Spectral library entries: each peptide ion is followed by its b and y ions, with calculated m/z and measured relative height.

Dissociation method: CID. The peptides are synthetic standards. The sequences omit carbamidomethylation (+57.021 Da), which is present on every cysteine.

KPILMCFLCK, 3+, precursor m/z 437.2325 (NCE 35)
147.1128, int 4 <y1>
210.6174, int 4 <y3²⁺>
226.1550, int 4 <b2>
284.1516, int 21 <y4²⁺>
292.1855, int 11 <b5²⁺>
307.1435, int 11 <y2>
339.2391, int 7 <b3>
364.1669, int 33 <y5²⁺>
372.2008, int 100 <b6²⁺>
420.2275, int 61 <y3>
429.6872, int 13 <y6²⁺>
445.7350, int 15 <b7²⁺>
452.3231, int 34 <b4>
486.2292, int 8 <y7²⁺>
502.2770, int 12 <b8²⁺>
542.7712, int 7 <y8²⁺>
567.2960, int 96 <y4>
582.2924, int 19 <b9²⁺>
583.3636, int 31 <b5>
591.2976, int 2 <y9²⁺>
727.3266, int 25 <y5>
743.3943, int 14 <b6>
890.4627, int 2 <b7>

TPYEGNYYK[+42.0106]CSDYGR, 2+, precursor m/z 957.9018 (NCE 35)
362.1711, int 8 <b3>
395.2037, int 38 <y3>
464.2031, int 4 <y7²⁺>
491.2137, int 15 <b4>
510.2307, int 9 <y4>
545.7347, int 2 <y8²⁺>
548.2351, int 4 <b5>
579.7587, int 1 <b9²⁺>
597.2627, int 23 <y5>
627.2664, int 9 <y9²⁺>
662.2780, int 9 <b6>
712.7986, int 3 <y11²⁺>
757.2933, int 80 <y6>
777.3199, int 5 <y12²⁺>
825.3414, int 13 <b7>
842.3352, int 2 <b13²⁺>
858.8516, int 46 <y13²⁺>
870.8459, int 2 <b14²⁺>
907.3779, int 25 <y14²⁺>
927.3989, int 78 <y7>
988.4047, int 6 <b8>
1090.4623, int 100 <y8>
1158.5103, int 12 <b9>
1253.5255, int 46 <y9>
1318.5409, int 4 <b10>
1367.5685, int 17 <y10>
1405.5729, int 2 <b11>
1424.5900, int 66 <y11>
1520.5999, int 17 <b12>
1553.6326, int 25 <y12>
1683.6632, int 3 <b13>
1716.6959, int 10 <y13>
1740.6846, int 1 <b14>

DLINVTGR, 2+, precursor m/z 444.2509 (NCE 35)
229.1183, int 52 <b2>
232.1404, int 15 <y2>
330.1954, int 27 <y6²⁺>
333.1881, int 50 <y3>
342.2024, int 40 <b3>
386.7374, int 2 <y7²⁺>
432.2565, int 25 <y4>
456.2453, int 6 <b4>
546.2994, int 100 <y5>
555.3137, int 28 <b5>
656.3614, int 8 <b6>
659.3835, int 59 <y6>

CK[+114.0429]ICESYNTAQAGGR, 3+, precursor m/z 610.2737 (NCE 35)
175.1190, int 1 <y1>
180.6031, int 1 <y4²⁺>
232.1404, int 6 <y2>
244.6324, int 6 <y5²⁺>
280.1510, int 3 <y6²⁺>
289.1619, int 37 <y3>
330.6748, int 6 <y7²⁺>
338.6489, int 2 <b4²⁺>
360.1990, int 57 <y4>
387.6963, int 11 <y8²⁺>
403.1758, int 19 <b2>
446.6862, int 15 <b6²⁺>
469.2279, int 15 <y9²⁺>
488.2576, int 92 <y5>
512.7440, int 7 <y10²⁺>
516.2599, int 22 <b3>
528.2179, int 63 <b7²⁺>
559.2947, int 100 <y6>
577.2653, int 19 <y11²⁺>
585.2393, int 70 <b8²⁺>
635.7632, int 60 <b9²⁺>
657.2806, int 12 <y12²⁺>
660.3423, int 56 <y7>
671.2817, int 42 <b10²⁺>
676.2905, int 9 <b4>
713.8226, int 9 <y13²⁺>
735.3110, int 55 <b11²⁺>
770.8296, int 47 <b12²⁺>
774.3853, int 47 <y8>
799.3403, int 9 <b13²⁺>
805.3331, int 17 <b5>
827.8511, int 7 <b14²⁺>
834.8915, int 6 <y14²⁺>
892.3652, int 20 <b6>
937.4486, int 5 <y9>
1024.4806, int 1 <y10>
1055.4285, int 19 <b7>
1169.4714, int 7 <b8>
1270.5190, int 1 <b9>

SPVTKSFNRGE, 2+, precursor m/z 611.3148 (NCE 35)
185.0921, int 3 <b2>
284.1605, int 9 <b3>
311.6508, int 1 <y5²⁺>
355.1668, int 1 <y6²⁺>
361.1830, int 4 <y3>
385.2082, int 25 <b4>
419.2143, int 4 <y7²⁺>
469.7382, int 17 <y8²⁺>
475.2259, int 6 <y4>
509.2774, int 14 <b9²⁺>
513.3031, int 19 <b5>
519.2723, int 23 <y9²⁺>
537.7881, int 8 <b10²⁺>
567.7988, int 26 <y10²⁺>
600.3351, int 7 <b6>
622.2944, int 21 <y5>
709.3264, int 100 <y6>
747.4036, int 2 <b7>
837.4213, int 34 <y7>
861.4465, int 4 <b8>
938.4690, int 59 <y8>
1037.5375, int 8 <y9>

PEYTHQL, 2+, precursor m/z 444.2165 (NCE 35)
227.1026, int 24 <b2>
260.1605, int 7 <y2>
314.6399, int 7 <b5²⁺>
331.1689, int 3 <y5²⁺>
378.6692, int 100 <b6²⁺>
390.1660, int 8 <b3>
395.6901, int 15 <y6²⁺>
397.2194, int 15 <y3>
491.2137, int 3 <b4>
498.2671, int 8 <y4>
628.2725, int 25 <b5>
661.3304, int 54 <y5>
756.3311, int 2 <b6>
790.3730, int 12 <y6>

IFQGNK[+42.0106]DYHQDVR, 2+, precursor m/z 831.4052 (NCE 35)
261.1598, int 2 <b2>
274.1874, int 54 <y2>
389.2183, int 13 <b3>
446.2398, int 1 <b4>
517.2729, int 24 <y4>
551.7675, int 2 <y8²⁺>
560.2827, int 3 <b5>
573.2723, int 1 <b9²⁺>
608.7889, int 4 <y9²⁺>
637.3016, int 17 <b10²⁺>
654.3318, int 39 <y5>
694.8151, int 2 <b11²⁺>
701.3289, int 16 <y11²⁺>
730.3882, int 10 <b6>
774.8631, int 33 <y12²⁺>
817.3951, int 39 <y6>
845.4152, int 8 <b7>
932.4221, int 39 <y7>
1008.4785, int 8 <b8>
1102.5276, int 15 <y8>
1145.5375, int 27 <b9>
1216.5706, int 9 <y9>
1273.5961, int 54 <b10>
1388.6229, int 100 <b11>
1401.6505, int 6 <y11>
1487.6914, int 14 <b12>